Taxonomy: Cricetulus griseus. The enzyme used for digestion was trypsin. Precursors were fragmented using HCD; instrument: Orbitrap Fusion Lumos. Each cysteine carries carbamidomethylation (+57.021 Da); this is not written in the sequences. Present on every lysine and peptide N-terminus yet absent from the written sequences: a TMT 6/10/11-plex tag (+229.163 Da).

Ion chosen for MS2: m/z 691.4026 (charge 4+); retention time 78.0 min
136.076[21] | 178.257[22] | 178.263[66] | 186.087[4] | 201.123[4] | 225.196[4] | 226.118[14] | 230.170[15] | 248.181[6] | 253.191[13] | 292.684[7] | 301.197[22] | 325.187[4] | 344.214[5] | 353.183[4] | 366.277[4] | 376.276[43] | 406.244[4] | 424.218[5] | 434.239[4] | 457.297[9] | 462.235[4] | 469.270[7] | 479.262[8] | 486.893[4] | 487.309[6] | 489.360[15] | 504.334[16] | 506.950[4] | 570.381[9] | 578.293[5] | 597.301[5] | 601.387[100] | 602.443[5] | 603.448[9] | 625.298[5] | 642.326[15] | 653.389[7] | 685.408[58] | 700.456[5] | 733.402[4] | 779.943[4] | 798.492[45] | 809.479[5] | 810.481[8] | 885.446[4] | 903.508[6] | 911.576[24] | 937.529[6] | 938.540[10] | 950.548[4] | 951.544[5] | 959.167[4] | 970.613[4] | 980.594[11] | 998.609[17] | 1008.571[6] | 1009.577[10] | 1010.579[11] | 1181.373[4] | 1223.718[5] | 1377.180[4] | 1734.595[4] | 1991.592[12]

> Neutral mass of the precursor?
2761.581 Da, found by subtracting 1.00728 from the m/z and multiplying the difference by 4.

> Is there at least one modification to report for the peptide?
The answer is no.

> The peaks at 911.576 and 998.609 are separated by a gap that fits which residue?
gap=87.033; residue=serine (S); residue mass=87.032

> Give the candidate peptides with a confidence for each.
1) NLLDLLSPQPTPGPLNYVPQK (prob. 0.99)

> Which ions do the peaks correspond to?
136.076,immonium Y
201.123,int(LS)
226.118,int(PQ)
230.170,intact tag
292.684,y3-17^2
301.197,y3^2
325.187,int(PLN)
344.214,b1
353.183,int(PTPG)
376.276,y1
424.218,int(PQPT)
457.297,b2
479.262,int(PGPLN)
487.309,y2-17
504.334,y2
570.381,b3
578.293,int(PQPTPG)
601.387,y3
642.326,int(PGPLNY)
685.408,b4
700.456,y4
798.492,b5
911.576,b6
970.613,a7
980.594,b7-18
998.609,b7
1223.718,b9
Probable co-eluting peptide: YFLVGAGAIGCELLK (3+), giving y2 489.360, y3 602.443, b3 653.389, b5 809.479, b7 937.529, b8 1008.571